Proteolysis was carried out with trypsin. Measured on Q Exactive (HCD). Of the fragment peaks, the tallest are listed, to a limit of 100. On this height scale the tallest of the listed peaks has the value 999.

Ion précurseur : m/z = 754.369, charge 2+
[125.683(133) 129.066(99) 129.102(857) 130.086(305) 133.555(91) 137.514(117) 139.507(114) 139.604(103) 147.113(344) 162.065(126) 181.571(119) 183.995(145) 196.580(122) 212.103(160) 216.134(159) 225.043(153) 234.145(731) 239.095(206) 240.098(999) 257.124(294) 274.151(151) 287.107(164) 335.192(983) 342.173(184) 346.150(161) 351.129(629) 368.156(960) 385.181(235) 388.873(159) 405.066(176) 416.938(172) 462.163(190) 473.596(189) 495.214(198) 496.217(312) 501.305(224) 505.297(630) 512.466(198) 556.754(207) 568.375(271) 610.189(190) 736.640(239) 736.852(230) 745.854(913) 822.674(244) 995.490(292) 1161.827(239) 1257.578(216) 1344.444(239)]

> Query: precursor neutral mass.
The calculation (m/z − 1.00728) × 2 returns 1506.723 Da.

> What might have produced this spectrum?
1) [Gln->pyro-Glu]-QQQQQQNHGITSK (99%)

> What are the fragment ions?
y1-H2O = 129.102 | y1-NH3 = 130.086 | y1 = 147.113 | a2 = 212.103 | y2-H2O = 216.134 | y2 = 234.145 | b2 = 240.098 | internal QQ = 257.124 | y3 = 335.192 | b3-NH3 = 351.129 | b3 = 368.156 | internal QQQ = 385.181 | b4 = 496.217 | y5 = 505.297 | p-NH3^2+ = 745.854 | y9-NH3 = 995.490